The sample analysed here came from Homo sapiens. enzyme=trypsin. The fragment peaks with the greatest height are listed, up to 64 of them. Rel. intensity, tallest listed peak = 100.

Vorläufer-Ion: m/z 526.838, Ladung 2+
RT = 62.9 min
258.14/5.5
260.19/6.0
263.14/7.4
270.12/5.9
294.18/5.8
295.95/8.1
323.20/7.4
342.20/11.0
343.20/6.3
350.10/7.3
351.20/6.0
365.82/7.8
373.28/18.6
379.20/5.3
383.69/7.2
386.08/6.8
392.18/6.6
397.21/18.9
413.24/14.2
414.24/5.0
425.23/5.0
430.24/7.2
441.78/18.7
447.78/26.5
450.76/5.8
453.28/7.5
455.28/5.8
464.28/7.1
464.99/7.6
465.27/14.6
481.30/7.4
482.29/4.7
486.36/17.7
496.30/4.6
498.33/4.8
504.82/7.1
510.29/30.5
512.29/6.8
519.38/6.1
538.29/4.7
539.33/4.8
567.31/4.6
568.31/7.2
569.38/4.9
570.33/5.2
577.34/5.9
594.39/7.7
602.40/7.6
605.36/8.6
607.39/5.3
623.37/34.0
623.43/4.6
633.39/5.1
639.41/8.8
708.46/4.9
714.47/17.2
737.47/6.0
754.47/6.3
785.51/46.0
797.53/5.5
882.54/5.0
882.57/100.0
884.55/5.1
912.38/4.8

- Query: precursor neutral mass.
  The m/z less the proton mass (1.00728), all multiplied by 2, is 1051.661 Da.

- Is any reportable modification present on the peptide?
  Yes. Modification entry: carbamidomethylation on the N-terminus.

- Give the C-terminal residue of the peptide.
  That is lysine (K).

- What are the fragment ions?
  342.20 (internal LDL), 373.28 (y3), 397.21 (internal PALD), 413.24 (internal ALDL), 441.78 (y8²⁺), 455.28 (internal LDLL), 486.36 (y4), 510.29 (internal PALDL), 567.31 (b5), 623.37 (internal PALDLL), 714.47 (y6), 785.51 (y7), 882.57 (y8)

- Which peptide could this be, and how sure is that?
  (cam)-IPALDLLIK, probability 0.85; or something unlisted, probability 0.15